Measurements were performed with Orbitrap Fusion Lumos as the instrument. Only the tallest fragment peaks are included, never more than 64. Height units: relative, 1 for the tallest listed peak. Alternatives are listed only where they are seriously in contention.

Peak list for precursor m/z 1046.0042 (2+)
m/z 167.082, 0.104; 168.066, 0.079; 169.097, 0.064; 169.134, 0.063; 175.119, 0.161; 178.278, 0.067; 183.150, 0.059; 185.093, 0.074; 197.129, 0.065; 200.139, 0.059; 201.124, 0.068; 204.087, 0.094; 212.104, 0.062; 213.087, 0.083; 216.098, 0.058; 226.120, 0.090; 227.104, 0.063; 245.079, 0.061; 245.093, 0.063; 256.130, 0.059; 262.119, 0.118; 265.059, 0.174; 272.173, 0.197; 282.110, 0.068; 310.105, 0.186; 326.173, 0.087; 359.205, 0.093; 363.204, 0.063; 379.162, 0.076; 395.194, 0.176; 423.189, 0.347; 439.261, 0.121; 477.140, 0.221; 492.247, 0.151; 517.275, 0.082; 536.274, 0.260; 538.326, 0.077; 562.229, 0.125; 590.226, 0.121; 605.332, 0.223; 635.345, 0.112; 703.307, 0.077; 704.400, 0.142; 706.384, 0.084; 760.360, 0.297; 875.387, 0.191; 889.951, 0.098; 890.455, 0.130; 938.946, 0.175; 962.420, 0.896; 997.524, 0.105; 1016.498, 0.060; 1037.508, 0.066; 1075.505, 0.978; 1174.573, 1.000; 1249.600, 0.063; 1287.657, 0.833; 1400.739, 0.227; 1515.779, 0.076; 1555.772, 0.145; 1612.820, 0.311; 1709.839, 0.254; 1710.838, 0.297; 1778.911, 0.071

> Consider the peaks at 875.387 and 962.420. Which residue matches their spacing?
Measured gap 87.033 versus residue mass 87.032: a match to serine (S).

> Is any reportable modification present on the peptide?
Yes - phosphorylation on S4.

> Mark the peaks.
175.119 → y1 +R
272.173 → y2 +P
359.205 → y3 +S
517.275 → y5 +AS
760.360 → y7 +NE
875.387 → y8 +D
962.420 → y9 +S
1075.505 → y10 +L
1174.573 → y11 +V
1287.657 → y12 +I
1400.739 → y13 +I
1515.779 → y14 +D
1612.820 → y15 +P
938.946 → y17^2+ +PS[+79.9663]
1778.911 → y17-H3PO4
889.951 → y17-H3PO4^2+
197.129 → b2-H2O
706.384 → b7-H3PO4
167.082 → internal SP-H2O
185.093 → internal SP
201.124 → internal LS
213.087 → internal PD
265.059 → internal PS[+79.9663]
326.173 → internal PDI
439.261 → internal PDII
477.140 → internal PS[+79.9663]PD
538.326 → internal PDIIV
590.226 → internal PS[+79.9663]PDI
703.307 → internal PS[+79.9663]PDII
890.455 → y17-H3PO4^2+ M+1

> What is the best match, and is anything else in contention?
LTPS[+79.9663]PDIIVLSDNEASSPR
Probability correct: 90%
Competing matches: LT[+79.9663]PSPDIIVLSDNEASSPR 5%